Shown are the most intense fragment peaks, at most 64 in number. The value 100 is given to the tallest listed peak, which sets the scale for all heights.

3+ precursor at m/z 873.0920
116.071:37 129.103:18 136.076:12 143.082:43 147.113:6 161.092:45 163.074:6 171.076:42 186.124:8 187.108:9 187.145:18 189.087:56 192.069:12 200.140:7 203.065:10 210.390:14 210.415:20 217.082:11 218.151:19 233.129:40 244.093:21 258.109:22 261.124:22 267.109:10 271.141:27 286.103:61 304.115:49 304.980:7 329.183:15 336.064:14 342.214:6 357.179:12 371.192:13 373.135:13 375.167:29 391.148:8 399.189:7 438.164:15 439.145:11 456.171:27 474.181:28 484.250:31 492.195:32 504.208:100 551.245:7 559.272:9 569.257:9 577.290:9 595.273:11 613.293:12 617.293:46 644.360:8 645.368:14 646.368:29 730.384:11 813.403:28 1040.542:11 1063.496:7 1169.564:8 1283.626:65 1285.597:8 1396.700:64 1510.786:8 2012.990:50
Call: no peptide assigned

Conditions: In terms of species, the sample is from Bacillus subtilis subsp. subtilis str. 168. The digestion used trypsin. Note that the instrument was Q Exactive.